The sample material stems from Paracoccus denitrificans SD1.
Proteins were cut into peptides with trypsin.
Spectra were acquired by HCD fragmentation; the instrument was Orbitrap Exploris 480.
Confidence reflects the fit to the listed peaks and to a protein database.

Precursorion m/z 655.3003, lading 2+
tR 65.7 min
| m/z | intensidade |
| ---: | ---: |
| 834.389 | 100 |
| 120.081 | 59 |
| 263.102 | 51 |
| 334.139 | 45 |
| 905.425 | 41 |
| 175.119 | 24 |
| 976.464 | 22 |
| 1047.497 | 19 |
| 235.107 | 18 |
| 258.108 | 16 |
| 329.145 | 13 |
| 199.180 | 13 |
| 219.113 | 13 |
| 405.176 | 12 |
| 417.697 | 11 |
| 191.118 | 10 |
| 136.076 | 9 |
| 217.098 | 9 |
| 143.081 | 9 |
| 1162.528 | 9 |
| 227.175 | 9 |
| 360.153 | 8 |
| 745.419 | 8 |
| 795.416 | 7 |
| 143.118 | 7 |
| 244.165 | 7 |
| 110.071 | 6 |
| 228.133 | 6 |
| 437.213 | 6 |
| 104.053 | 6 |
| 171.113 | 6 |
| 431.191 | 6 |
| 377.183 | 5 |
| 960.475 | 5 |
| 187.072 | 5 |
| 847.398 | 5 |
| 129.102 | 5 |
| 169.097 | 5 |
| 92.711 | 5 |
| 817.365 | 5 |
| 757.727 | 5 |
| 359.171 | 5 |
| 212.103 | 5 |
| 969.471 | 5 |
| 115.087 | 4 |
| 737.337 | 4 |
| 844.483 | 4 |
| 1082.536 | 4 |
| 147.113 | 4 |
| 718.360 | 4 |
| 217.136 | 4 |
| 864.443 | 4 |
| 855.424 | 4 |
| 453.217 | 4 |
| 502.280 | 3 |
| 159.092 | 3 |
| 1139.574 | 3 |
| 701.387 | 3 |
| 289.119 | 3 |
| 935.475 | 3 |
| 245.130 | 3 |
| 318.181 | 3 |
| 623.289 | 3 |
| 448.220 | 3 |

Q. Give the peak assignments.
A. 175.119 [y(1)+], 437.213 [y(3)+], 623.289 [y(4)+], 737.337 [y(5)+], 834.389 [y(6)+], 417.697 [y(6)++], 905.425 [y(7)+], 453.217 [y(7)++], 976.464 [y(8)+], 1047.497 [y(9)+], 1162.528 [y(10)+], 263.102 [b(2)+], 334.139 [b(3)+], 405.176 [b(4)+], 817.365 [y(6)-NH3+], 235.107 [a(2)+], 377.183 [a(4)+], 115.087 [int AA-CO], 143.081 [int AA], 169.097 [int AP], 187.072 [int DA], 212.103 [int PN], 258.108 [int DAA], 329.145 [int DAAA], 120.081 [imm F], 159.092 [imm W]

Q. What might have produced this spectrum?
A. FDAAAPNWFDR
Estimated confidence: 99%